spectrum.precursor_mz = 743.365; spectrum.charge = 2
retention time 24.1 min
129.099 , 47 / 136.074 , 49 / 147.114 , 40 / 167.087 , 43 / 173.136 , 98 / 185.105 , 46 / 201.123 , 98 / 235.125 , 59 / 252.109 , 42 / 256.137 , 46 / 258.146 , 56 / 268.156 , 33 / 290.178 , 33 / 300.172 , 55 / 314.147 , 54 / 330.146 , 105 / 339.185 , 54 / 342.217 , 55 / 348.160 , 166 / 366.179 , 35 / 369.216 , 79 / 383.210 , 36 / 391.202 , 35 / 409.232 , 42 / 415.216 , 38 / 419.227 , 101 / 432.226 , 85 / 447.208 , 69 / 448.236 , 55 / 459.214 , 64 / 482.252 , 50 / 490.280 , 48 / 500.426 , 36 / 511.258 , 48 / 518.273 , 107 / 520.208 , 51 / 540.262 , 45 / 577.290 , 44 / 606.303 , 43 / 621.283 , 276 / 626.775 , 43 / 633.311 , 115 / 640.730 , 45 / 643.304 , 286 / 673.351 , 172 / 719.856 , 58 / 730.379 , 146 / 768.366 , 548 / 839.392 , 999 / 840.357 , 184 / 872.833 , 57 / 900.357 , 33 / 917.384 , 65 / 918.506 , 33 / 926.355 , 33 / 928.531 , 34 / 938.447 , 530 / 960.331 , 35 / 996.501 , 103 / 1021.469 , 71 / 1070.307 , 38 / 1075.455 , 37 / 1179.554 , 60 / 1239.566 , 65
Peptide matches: no confident match
Measured neutral mass: 1484.715 Da

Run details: Sample conditions: organism: Acanthamoeba castellanii; material: trophozoite cells; method: SDS-PAGE gel bands, nanoESI LC-MS/MS. Enzyme used for proteolysis: trypsin.